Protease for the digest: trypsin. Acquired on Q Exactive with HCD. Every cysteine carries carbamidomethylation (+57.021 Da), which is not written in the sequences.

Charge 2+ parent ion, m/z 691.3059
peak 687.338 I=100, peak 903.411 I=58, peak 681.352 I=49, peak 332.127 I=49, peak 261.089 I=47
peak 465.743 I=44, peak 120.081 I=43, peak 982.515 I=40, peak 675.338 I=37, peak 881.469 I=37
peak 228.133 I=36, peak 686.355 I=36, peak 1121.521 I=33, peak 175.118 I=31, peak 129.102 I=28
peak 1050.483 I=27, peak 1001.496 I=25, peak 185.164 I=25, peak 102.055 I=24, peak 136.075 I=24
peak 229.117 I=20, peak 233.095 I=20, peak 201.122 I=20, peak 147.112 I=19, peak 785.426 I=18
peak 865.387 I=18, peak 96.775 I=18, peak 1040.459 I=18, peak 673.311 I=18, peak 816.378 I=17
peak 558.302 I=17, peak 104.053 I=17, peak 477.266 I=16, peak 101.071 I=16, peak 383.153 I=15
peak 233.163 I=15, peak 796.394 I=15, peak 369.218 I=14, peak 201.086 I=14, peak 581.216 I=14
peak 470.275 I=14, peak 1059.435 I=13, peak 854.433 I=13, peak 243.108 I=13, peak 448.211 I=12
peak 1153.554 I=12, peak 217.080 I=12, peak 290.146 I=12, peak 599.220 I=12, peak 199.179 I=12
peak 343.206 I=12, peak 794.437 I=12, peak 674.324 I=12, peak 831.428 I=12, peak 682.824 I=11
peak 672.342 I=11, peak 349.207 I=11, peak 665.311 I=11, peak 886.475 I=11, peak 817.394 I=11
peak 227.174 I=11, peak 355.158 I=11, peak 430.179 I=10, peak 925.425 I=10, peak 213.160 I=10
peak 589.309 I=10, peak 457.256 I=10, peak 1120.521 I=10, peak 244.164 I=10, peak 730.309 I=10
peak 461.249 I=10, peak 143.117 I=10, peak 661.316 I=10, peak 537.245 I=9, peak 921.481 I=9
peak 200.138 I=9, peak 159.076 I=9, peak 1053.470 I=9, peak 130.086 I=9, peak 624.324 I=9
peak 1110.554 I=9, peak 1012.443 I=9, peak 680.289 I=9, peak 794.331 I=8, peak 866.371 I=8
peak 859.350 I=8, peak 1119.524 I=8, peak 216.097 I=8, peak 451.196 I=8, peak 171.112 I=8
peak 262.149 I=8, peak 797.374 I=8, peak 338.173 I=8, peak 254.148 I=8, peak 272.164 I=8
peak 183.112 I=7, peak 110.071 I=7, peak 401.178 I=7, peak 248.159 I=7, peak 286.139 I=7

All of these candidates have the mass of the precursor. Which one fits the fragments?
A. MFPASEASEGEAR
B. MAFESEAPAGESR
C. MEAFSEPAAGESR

Option C.

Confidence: near certain
Peak identities: y1 +R 175.12, y2 +S 262.15, y4 +GE 448.21, y7 +PAA 687.34, y8 +E 816.38, y9 +S 903.41, y10 +F 1050.48, y11 +A 1121.52, b2 +ME 261.09, b3 +A 332.13, a2 233.10, immonium E 102.06, immonium M 104.05, immonium F 120.08